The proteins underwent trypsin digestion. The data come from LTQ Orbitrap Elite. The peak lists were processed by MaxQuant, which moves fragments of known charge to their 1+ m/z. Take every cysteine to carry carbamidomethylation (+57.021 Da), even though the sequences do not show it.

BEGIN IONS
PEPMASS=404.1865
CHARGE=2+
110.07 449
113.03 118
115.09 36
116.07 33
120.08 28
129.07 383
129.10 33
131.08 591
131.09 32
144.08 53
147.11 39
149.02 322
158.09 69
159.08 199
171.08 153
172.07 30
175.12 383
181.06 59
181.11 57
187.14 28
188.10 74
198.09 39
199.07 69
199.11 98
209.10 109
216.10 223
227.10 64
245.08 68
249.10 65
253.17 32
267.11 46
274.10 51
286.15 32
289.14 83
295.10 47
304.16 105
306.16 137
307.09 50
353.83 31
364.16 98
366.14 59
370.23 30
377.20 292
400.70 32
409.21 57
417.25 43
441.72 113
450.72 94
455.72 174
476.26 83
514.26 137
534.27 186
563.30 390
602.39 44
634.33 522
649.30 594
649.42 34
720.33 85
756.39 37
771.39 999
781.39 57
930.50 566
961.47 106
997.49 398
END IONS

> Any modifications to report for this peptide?
No, none to report.

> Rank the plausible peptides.
SADEVMR, probability 98%

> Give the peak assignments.
a2 131.08, y1-NH3 158.09, b2 159.08, y1 175.12, b3 274.10, y2-NH3 289.14, y2 306.16, y4 534.27, y5 649.30, y6 720.33

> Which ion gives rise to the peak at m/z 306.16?
The signal at m/z 306.16 corresponds to y2, namely the last 2 residues (MR), charge 1+.

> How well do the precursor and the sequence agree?
The calculated m/z is 404.1869, so the error is -1.0 ppm.